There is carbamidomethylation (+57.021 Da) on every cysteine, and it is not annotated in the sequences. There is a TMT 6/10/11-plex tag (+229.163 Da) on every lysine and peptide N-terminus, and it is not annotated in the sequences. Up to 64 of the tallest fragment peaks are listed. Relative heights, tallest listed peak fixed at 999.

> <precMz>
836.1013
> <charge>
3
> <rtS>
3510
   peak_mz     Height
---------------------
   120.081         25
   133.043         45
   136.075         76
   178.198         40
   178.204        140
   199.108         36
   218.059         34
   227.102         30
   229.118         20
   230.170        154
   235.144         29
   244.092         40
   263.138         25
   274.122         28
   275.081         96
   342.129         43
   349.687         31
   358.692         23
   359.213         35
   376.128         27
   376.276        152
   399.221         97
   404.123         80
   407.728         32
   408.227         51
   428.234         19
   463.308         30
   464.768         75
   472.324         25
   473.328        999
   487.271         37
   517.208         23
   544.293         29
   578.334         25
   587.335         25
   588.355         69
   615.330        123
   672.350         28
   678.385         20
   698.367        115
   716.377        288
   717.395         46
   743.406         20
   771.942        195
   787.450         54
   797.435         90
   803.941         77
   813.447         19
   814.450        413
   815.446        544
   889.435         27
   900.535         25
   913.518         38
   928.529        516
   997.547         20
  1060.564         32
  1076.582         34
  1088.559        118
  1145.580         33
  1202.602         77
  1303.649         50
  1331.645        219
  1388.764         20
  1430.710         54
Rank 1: EQGATVLCGGEVYVPEDPK [99%]
Molecular formula: C104[13C]8H178N24[15N]2O36S | Theoretical neutral mass: 2505.2827 Da | Mass error: -0.2 ppm | Explained intensity: 83% | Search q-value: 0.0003 | Taxon: Mus musculus | Neutral mass: 2505.282 Da | Stretches of unproven order: none
Annotated peaks: Imm-C(cam) (133.043), Imm-Y (136.075), internal-PE-CO (199.108), internal-CG (218.059), internal-PE (227.102), internal-EV (229.118), whole tag (230.170), internal-VY-CO (235.144), internal-GGE (244.092), internal-VY (263.138), internal-LC (274.122), internal-CGG (275.081), internal-PED (342.129), b1 (359.213), y1 (376.276), internal-CGGE (404.123), y5^2 (407.728), y2 (473.328), b2 (487.271), b3 (544.293), a4 (587.335), y3 (588.355), b4 (615.330), y10-H2O^2 (672.350), b5-H2O (698.367), b5 (716.377), y4 (717.395), a6 (787.450), b6-H2O (797.435), y5 (814.450), b6 (815.446), a7 (900.535), y6 (913.518), b7 (928.529), a8 (1060.564), y7 (1076.582), b8 (1088.559), b9 (1145.580), b10 (1202.602), a11 (1303.649), b11 (1331.645), b12 (1430.710)

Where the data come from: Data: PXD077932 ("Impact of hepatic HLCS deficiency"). Taxon: Mus musculus. Recorded for this sample: run type: fraction series; material: liver; genotype: Hlcs floxed; time: 24 h fasted; tmt mix: eGFP-injected control and iCre-injected Hlcs liver knockout; fraction: 17. Proteins were proteolysed with trypsin. Setup: Orbitrap Fusion Lumos, HCD.